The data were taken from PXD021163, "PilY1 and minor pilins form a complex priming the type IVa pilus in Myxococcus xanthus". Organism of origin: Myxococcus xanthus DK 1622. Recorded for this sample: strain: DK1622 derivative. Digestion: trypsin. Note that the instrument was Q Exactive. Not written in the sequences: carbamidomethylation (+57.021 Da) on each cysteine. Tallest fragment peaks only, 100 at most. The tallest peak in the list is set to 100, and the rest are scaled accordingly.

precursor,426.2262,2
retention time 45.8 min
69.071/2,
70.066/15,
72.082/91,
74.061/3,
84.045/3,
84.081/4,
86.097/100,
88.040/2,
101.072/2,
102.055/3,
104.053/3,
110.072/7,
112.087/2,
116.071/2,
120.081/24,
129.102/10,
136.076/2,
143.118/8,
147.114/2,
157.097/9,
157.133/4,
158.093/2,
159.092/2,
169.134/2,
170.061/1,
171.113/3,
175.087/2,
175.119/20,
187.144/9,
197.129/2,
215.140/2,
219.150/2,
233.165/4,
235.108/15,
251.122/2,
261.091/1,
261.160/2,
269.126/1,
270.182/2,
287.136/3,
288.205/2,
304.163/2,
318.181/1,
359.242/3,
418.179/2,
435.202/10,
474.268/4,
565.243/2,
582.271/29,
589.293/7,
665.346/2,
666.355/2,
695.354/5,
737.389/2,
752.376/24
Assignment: VGIFMER [99%]
Error: +0.9 ppm
Explained intensity: 77%
Measured neutral mass: 850.438 Da
Peak labels: 72.08 = immonium V; 84.05 = immonium E-H2O; 86.10 = immonium L/I; 102.06 = immonium E; 104.05 = immonium M; 112.09 = immonium R-NH3; 120.08 = immonium F; 129.10 = a2; 143.12 = internal GI-CO; 157.10 = b2; 158.09 = y1-NH3; 171.11 = internal GI; 175.12 = y1; 233.17 = internal IF-CO; 261.09 = internal ME; 261.16 = internal IF; 270.18 = b3; 287.14 = y2-NH3; 304.16 = y2; 318.18 = internal GIF; 418.18 = y3-NH3; 435.20 = y3; 565.24 = y4-NH3; 582.27 = y4; 695.35 = y5; 752.38 = y6